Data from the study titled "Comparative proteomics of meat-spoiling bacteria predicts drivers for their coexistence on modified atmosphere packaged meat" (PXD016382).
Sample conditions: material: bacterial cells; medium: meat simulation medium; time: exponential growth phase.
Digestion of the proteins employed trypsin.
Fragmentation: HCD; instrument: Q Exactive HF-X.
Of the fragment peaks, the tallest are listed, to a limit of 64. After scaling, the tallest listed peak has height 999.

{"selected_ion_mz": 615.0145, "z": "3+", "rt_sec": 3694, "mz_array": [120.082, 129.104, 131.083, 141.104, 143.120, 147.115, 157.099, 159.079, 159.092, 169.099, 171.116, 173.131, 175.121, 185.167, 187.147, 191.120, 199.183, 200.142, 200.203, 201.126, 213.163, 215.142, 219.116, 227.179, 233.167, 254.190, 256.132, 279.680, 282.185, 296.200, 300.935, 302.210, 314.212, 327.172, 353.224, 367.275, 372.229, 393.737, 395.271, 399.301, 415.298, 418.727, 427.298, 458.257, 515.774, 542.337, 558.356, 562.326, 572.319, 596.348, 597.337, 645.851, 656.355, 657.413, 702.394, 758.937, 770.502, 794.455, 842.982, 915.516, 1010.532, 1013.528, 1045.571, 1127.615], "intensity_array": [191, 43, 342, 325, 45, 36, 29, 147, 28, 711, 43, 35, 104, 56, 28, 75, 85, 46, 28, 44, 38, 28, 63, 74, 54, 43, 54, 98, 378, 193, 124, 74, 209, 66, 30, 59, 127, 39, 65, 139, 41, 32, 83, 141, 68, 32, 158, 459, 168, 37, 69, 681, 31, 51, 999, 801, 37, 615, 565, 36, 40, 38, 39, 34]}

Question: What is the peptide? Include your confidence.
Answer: SAPAIIFIDEIDAVGRR
P(correct): 99%
Could also be: none

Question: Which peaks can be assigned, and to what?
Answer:
702.394 → y12^2
758.937 → y13^2
169.099 → internal-AP
645.851 → y11^2
794.455 → y14^2
842.982 → y15^2
562.326 → y15^3
282.185 → internal-PAI
131.083 → a2
141.104 → internal-AP-28
120.082 → F immonium
572.319 → y10^2
558.356 → y5
159.079 → b2
458.257 → y8^2
175.121 → y1
279.680 → y5^2
199.183 → internal-II-28
227.179 → internal-II
515.774 → y9^2
327.172 → b4
395.271 → internal-PAII
256.132 → b3
143.120 → internal-AV-28
171.116 → internal-AV
129.104 → internal-VG-28
393.737 → y7^2
915.516 → y8
542.337 → internal-PAIIF
656.355 → y6-17
353.224 → internal-APAI
157.099 → internal-VG